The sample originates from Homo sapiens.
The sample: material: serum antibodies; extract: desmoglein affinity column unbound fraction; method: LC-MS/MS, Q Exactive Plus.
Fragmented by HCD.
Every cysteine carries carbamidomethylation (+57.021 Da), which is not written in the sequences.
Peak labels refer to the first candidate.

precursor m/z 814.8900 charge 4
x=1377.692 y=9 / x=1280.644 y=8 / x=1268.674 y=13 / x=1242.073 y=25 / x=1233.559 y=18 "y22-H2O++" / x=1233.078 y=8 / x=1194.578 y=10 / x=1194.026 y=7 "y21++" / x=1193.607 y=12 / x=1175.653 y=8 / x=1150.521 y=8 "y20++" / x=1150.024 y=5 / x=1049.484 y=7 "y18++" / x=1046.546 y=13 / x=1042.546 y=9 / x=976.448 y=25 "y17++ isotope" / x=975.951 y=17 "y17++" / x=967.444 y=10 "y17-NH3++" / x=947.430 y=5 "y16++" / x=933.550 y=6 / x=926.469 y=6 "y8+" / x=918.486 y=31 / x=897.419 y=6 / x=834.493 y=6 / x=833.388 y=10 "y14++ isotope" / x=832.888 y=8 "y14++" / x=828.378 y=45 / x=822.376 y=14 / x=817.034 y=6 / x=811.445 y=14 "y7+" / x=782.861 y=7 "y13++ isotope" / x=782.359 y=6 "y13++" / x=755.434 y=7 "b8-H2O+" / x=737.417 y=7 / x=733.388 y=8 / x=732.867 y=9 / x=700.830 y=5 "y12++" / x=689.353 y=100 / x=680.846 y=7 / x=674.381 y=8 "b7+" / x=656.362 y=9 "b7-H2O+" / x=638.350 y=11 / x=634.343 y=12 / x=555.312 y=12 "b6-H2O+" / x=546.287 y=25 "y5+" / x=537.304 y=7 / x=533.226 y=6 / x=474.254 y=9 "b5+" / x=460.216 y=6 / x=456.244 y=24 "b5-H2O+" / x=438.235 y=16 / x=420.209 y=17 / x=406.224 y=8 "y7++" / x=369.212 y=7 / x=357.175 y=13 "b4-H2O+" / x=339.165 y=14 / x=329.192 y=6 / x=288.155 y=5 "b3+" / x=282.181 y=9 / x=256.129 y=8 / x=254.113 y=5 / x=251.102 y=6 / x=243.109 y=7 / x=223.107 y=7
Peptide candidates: {"SLSSVVTVPSSN[+0.9840]FGTQTYTCNVDHKPSNTK": "moderate, 75%", "SLSSVVTVPSSNFGTQTYTCNVDHKPSNTK via the M+1 peak": "very weak, 10%"}
Either deamidation, or the instrument picked a heavier isotope.
Protein's organism: Homo sapiens